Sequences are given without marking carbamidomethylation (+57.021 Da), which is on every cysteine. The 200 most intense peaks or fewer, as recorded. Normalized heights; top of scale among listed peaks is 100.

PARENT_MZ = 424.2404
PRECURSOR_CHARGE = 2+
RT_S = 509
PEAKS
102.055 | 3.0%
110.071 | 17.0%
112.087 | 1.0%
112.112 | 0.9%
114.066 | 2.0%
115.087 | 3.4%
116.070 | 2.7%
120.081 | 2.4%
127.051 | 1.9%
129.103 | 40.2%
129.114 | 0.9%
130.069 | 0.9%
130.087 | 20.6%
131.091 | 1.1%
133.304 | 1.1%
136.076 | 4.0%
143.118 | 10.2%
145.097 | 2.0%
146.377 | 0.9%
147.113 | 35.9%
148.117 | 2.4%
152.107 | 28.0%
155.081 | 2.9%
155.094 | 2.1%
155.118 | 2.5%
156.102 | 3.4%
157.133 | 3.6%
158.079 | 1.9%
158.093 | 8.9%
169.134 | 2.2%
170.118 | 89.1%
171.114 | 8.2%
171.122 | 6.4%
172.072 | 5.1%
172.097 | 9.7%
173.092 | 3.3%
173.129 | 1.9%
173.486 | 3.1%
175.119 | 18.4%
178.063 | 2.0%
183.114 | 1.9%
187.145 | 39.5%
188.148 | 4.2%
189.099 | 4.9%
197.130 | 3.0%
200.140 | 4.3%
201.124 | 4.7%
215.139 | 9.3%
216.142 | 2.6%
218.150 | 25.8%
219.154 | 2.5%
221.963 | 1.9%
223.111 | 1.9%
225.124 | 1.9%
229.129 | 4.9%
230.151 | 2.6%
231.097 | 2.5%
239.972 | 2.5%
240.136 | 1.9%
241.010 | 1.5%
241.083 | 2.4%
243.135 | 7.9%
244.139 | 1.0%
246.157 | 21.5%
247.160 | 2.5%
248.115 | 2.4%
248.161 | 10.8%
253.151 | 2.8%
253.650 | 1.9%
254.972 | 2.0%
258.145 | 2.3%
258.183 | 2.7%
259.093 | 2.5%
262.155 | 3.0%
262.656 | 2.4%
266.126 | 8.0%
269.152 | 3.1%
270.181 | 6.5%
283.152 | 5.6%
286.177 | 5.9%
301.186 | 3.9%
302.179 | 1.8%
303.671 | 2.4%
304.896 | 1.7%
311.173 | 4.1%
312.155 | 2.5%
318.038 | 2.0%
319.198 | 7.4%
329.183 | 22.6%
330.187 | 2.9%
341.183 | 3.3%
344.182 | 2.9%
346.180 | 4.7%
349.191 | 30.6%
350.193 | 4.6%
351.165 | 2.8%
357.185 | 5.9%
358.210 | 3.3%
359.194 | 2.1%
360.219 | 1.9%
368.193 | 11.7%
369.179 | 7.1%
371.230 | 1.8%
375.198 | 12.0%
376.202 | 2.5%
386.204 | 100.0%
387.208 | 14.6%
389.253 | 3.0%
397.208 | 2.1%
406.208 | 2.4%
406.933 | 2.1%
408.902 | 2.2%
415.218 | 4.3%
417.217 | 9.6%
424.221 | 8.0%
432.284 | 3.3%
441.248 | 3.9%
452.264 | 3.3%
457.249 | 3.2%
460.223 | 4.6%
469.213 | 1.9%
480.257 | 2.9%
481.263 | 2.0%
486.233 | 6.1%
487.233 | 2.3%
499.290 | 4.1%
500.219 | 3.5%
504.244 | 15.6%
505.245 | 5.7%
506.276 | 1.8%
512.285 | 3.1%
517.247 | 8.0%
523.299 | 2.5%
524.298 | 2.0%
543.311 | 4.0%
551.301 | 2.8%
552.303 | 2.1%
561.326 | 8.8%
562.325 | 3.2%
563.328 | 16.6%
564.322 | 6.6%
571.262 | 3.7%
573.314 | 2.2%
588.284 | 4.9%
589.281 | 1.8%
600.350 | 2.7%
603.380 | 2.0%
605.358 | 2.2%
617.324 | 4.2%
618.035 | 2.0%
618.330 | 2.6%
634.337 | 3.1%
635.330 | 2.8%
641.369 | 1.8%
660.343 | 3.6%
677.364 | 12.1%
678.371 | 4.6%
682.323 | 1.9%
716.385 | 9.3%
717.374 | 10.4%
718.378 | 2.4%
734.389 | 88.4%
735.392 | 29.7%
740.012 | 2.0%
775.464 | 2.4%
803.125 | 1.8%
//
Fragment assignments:
147.113 y1
218.150 y2
349.191 y3
563.328 y4
677.364 y5
734.389 y6
171.114 b2
499.290 b4
129.103 y1-H2O
130.087 y1-NH3
200.140 y2-H2O
201.124 y2-NH3
660.343 y5-NH3
143.118 a2
386.204 internal GNK[hydroxyisobutyryl]
417.217 internal K[hydroxyisobutyryl]MA
460.223 internal NK[hydroxyisobutyryl]M
517.247 internal GNK[hydroxyisobutyryl]M
131.091 y1-NH3 M+1
148.117 y1 M+1
219.154 y2 M+1
350.193 y3 M+1
387.208 internal GNK[hydroxyisobutyryl] M+1
678.371 y5 M+1
735.392 y6 M+1
Matches:
#1 IGNK[hydroxyisobutyryl]MAK	0.90
Theoretical neutral mass: 846.4633 Da
Intensity explained: 40%
Cleavages seen: 6 of 6
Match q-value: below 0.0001
Source protein: Septin-11 (Septin11, Q8C1B7)
Protein positions: 245-251
Observed mass: 846.466 Da
Order not shown by the fragments: none

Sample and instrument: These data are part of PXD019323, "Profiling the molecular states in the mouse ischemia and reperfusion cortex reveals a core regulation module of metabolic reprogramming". In terms of species, the sample is from Mus musculus. The sample was digested using trypsin. Instrument used: Q Exactive Plus. Fragmentation used: HCD.